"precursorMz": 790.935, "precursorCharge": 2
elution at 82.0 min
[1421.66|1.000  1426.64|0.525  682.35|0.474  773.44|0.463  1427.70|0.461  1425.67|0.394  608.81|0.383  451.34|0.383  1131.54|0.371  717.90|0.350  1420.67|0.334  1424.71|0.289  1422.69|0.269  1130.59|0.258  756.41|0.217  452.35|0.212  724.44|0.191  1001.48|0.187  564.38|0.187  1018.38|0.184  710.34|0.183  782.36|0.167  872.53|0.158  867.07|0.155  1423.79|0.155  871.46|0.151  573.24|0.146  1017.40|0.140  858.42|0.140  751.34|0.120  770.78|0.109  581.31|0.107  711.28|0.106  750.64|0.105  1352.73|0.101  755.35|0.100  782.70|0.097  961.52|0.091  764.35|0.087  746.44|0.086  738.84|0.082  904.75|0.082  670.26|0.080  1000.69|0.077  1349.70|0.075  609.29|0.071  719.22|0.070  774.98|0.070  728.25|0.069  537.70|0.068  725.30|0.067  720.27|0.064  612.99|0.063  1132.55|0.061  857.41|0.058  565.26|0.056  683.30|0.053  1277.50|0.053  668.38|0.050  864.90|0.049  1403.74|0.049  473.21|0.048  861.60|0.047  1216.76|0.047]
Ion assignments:
mz,ion
451.34,y1 +K[TMTpro]
564.38,y2 +I
724.44,y3 +C[Carbamidomethyl]
871.46,y4 +F
1000.69,y5 +E
581.31,b2 +[TMTpro]-FE
710.34,b3 +E
857.41,b4 +F
1017.40,b5 +C[Carbamidomethyl]
1130.59,b6 +I
682.35,a3
565.26,y2 M+1
711.28,b3 M+1
725.30,y3 M+1
Plausible peptides:
- [TMTpro]-FEEFC[Carbamidomethyl]IK[TMTpro] (very high, 99%)
Elemental formula: C61[13C]14H115N11[15N]4O19S
Calculated monoisotopic mass: 1579.8565 Da
Intensity explained: 22%
Cleavages seen: 5 of 6
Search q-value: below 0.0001
From protein: Acetoin dehydrogenase E1 component alpha-subunit (KY5_0304, A0A291Q158)
Organism: Streptomyces formicae
Measured neutral mass: 1579.855 Da

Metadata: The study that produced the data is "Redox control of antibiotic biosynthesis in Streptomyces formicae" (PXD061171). The analysed material came from Streptomyces formicae. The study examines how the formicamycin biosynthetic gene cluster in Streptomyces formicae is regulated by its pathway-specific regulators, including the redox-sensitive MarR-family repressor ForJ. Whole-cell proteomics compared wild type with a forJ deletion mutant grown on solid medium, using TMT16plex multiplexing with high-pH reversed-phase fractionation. The sample: material: whole-cell biomass; medium: SFM agar; time: 5 days growth. Protease: trypsin. The peptide ions were fragmented by CID; the mass spectrometer was Orbitrap Eclipse. Expect fragment mass errors of up to 0.5 m/z.